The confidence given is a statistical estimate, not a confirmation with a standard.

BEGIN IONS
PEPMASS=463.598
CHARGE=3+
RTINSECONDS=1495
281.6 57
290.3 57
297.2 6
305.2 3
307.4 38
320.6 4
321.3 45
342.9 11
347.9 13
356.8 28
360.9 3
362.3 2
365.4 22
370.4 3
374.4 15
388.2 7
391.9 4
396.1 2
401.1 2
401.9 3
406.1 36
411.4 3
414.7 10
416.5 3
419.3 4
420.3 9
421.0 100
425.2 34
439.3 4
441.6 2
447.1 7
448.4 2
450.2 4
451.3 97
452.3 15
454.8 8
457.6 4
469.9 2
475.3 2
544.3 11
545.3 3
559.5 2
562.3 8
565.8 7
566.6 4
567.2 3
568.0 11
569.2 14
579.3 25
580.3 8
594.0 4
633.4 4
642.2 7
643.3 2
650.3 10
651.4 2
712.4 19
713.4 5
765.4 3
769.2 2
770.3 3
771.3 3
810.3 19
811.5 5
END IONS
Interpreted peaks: 451.3 y1, 579.3 y2, 290.3 y2^2, 650.3 y3, 374.4 y4^2, 475.3 b2, 642.2 b3, 810.3 b5, 406.1 b5^2, 544.3 b3-H3PO4, 321.3 b4-H3PO4^2, 712.4 b5-H3PO4, 356.8 b5-H3PO4^2, 421.0 b6-H3PO4^2, 452.3 y1 isotope, 545.3 b3-H3PO4 isotope, 580.3 y2 isotope, 643.3 b3 isotope, 651.4 y3 isotope, 713.4 b5-H3PO4 isotope, 811.5 b5 isotope
What it could be:
- [+304.2071]-GLS[+79.9663]PAQK[+304.2071]: 99%
Modifications: a TMTpro tag on the N-terminus, phosphorylation on S3 and a TMTpro tag on K7
Calculated monoisotopic mass: 1387.7722 Da
Matched intensity: 60%
Bonds covered: 5 of 6
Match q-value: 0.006
Measured neutral mass: 1387.772 Da
Order taken from the database: G1-L2

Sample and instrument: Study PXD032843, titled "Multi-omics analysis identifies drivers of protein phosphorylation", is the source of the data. This one is from Mus musculus. Experimental condition: strain: Collaborative Cross strains (mixed in multiplex); material: kidney; treatment: fasted 6 hours; extract: Fe-NTA phosphopeptide enrichment; multiplexed samples: male and female mice of 58 Collaborative Cross strains plus pooled reference. Digestion of the proteins employed trypsin. Fragmentation used: CID. Fragment masses are of low resolution, good to about 0.5 m/z.